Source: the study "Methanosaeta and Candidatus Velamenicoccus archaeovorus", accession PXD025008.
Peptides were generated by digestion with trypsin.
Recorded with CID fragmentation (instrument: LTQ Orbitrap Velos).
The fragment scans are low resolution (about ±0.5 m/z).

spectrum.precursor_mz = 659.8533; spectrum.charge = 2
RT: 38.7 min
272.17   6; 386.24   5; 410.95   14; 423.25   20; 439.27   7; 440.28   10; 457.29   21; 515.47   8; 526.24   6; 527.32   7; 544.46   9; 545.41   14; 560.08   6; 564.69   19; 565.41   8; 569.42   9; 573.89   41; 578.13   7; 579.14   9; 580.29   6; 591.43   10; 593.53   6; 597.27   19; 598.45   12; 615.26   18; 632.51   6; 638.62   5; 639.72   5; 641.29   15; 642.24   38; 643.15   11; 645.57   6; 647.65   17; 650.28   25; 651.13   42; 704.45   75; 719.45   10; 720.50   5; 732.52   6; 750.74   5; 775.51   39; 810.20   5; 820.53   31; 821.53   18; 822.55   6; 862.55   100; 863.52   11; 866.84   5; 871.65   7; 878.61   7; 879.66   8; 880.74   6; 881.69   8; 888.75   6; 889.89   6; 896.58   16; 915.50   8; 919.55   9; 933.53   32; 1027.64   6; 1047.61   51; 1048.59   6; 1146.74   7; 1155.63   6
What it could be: {"TAVNASAPAIFEK": "99%"}
Modified residues: none | Chemical formula: C59H95N15O19 | Precursor error: -0.6 ppm | Bond coverage: 7 of 12 | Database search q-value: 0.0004 | Order taken from the database: T1-A2, P8-I10, F11-K13
Annotated peaks:
y8: 862.55
y6: 704.45
y10: 1047.61
precursor-H2O++: 651.13
y11++: 573.89
y7: 775.51
y9: 933.53
b5: 457.29
y3: 423.25
b7-H2O: 597.27
b7: 615.26
b10: 896.58
y8 isotope: 863.52
b5-NH3: 440.28
b6: 544.46
y9-H2O: 915.50
b10-H2O: 878.61
y11: 1146.74
b5-H2O: 439.27
b6-NH3: 527.32
b12-NH3: 1155.63
y10 isotope: 1048.59
b3: 272.17
b6-H2O: 526.24
b4: 386.24